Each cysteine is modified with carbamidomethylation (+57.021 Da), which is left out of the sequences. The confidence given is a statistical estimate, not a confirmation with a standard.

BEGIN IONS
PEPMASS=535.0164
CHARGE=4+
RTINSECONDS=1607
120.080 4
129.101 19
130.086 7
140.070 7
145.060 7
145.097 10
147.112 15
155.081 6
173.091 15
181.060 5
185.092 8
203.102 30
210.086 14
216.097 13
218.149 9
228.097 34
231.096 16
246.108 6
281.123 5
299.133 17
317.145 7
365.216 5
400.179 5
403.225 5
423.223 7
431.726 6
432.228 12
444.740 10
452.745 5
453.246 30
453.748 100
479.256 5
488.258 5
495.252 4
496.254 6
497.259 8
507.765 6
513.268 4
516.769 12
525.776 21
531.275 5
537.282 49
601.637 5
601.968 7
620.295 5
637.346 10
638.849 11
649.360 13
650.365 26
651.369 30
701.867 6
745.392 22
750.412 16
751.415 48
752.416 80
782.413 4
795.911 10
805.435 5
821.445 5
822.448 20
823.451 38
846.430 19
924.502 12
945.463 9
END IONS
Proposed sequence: TESQTTSESLKYEHELVR 99%
PTMs: none
Monoisotopic mass: 2136.0335 Da
Precursor error: +1.4 ppm
Bond coverage: 9 of 17
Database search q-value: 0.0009
Taxon: Caenorhabditis elegans
Fragment assignments:
ion	m/z
a2	203.102
b2	231.096
y12+++	497.259
y8++	537.282
y10++	637.346
y11++	701.867
y12++	745.392
y6	782.413
y13++	795.911
y14++	846.430
y7	945.463

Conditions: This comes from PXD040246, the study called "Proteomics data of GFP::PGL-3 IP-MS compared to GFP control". The sample analysed here came from Caenorhabditis elegans. Experimental condition: material: embryos; treatment: heat stress (26 °C); extract: GFP-Trap immunoprecipitation. The proteins were cleaved with trypsin. Instrument and fragmentation method: Orbitrap Exploris 480, HCD.